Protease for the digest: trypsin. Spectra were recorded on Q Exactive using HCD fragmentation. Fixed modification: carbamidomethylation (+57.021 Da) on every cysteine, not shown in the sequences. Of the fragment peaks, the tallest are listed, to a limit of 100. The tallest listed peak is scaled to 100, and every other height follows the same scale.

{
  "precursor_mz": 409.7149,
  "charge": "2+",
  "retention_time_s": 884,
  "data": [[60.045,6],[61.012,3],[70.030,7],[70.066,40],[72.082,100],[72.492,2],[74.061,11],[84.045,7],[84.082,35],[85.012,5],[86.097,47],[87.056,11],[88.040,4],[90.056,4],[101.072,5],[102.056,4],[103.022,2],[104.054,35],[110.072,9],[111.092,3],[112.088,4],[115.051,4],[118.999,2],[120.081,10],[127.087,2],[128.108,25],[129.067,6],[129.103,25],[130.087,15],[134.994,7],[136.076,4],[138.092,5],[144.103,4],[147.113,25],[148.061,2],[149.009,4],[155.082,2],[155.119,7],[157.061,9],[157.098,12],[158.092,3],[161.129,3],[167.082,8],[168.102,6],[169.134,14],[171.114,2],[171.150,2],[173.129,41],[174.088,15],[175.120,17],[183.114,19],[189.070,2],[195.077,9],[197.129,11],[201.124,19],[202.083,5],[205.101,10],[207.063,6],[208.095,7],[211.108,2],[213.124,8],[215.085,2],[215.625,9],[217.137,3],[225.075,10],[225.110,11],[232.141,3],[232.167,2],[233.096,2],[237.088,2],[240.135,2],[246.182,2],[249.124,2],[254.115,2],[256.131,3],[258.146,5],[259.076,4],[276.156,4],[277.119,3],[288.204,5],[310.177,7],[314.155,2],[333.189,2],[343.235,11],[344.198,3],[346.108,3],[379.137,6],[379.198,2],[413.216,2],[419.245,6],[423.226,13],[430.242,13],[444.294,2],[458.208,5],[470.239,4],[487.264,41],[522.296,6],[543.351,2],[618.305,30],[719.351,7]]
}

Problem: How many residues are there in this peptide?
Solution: It has 8 residues.

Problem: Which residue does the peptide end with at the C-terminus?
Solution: Arginine, symbol R.

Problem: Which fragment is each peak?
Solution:
y1 +R 175.120
y2 +G 232.141
y3 +T 333.189
y4 +P 430.242
y4(2+) 215.625
y5 +G 487.264
y6 +M 618.305
y7 +T 719.351
b2 +VT 201.124
y1-NH3 158.092
y4-NH3 413.216
y5-NH3 470.239
b2-H2O 183.114
b3-H2O 314.155
a2 173.129
internal GP-CO 127.087
internal GP 155.082
internal MG 189.070
internal TM-CO 205.101
internal TM-H2O 215.085
internal TM 233.096
internal GPT 256.131
immonium P 70.066
immonium V 72.082
immonium T 74.061
immonium M 104.054
immonium R-NH3 112.088

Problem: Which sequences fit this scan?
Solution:
  VTMGPTGR - 99%